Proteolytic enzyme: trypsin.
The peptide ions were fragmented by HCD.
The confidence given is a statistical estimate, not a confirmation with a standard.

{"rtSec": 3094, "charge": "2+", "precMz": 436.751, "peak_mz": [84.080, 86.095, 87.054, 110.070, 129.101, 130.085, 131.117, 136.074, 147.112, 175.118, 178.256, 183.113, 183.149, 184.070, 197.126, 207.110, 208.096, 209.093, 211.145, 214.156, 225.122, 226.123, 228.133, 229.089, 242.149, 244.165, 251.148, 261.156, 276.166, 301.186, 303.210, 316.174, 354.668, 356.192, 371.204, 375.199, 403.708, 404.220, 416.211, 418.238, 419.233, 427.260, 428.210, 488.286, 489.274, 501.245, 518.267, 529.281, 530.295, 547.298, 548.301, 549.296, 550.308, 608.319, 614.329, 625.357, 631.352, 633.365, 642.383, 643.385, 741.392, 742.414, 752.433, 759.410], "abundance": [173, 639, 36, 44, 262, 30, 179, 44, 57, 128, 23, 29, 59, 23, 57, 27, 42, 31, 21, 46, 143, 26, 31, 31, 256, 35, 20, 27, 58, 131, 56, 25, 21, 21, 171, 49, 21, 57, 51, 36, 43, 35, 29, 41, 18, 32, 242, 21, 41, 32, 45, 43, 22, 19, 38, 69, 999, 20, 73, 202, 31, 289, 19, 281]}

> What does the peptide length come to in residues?
7 amino acid residues.

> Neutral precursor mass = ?
(m/z − 1.00728) × 2 = 871.487 Da.

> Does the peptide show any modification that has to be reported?
No modifications to list.

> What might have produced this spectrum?
IQLNQTR [secure]

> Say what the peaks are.
175.118: y(1) +R, 276.166: y(2) +T, 404.220: y(3) +Q, 518.267: y(4) +N, 631.352: y(5) +L, 316.174: y(5)++, 759.410: y(6) +Q, 242.149: b(2) +IQ, 501.245: y(4)-NH3, 614.329: y(5)-NH3, 741.392: y(6)-H2O, 371.204: y(6)-H2O++, 225.122: b(2)-NH3, 214.156: a(2), 228.133: internal-LN, 356.192: internal-QLN, 86.095: imm(L/I), 87.054: imm(N)

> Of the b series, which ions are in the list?
b2.